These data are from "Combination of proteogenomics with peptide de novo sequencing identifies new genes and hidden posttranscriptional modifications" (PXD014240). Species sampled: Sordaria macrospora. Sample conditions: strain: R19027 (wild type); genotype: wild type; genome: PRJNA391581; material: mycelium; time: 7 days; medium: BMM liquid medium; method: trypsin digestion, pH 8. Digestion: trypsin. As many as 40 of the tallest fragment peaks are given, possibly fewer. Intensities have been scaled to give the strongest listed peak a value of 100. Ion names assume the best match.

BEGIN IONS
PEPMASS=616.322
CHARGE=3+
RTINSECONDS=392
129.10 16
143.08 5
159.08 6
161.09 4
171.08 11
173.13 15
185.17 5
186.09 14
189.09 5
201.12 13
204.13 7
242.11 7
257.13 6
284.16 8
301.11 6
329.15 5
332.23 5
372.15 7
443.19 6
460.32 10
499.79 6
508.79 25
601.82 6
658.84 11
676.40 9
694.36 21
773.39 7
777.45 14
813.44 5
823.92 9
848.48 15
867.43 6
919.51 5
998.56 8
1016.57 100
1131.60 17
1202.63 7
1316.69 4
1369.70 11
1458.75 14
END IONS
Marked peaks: 204.13 (y2 +GK), 332.23 (y3 +K), 460.32 (y4 +K), 676.40 (y6 +TD), 777.45 (y7 +T), 848.48 (y8 +A), 919.51 (y9 +A), 1016.57 (y10 +P), 508.79 (y10++), 1131.60 (y11 +D), 1202.63 (y12 +A), 601.82 (y12++), 1316.69 (y13 +N), 658.84 (y13++), 694.36 (y14++ +A), 1458.75 (y15 +A), 773.39 (y16++ +S), 823.92 (y17++ +T), 867.43 (y18++ +S), 201.12 (b2 +LS), 998.56 (y10-H2O), 499.79 (y10-H2O++), 1369.70 (y14-H2O), 284.16 (b3-H2O), 173.13 (a2), 143.08 (int(AA)), 159.08 (int(SA)), 161.09 (int(ST-CO)), 171.08 (int(ST-H2O)), 186.09 (int(AN)), 189.09 (int(ST)), 257.13 (int(AAN)), 301.11 (int(NAD)), 372.15 (int(ANAD))
Candidate sequences:
  LSTSAANADPAATTDKKGK | confident, 99%
Modified residues: none; Chemical formula: C76H131N23O30; Monoisotopic mass: 1845.9432 Da; Share of listed intensity explained: 91%; Cleavages seen: 16 of 18; Protein match: Uncharacterized protein (SMACR_01839, A0A8S9A0M4); Taxon: Sordaria macrospora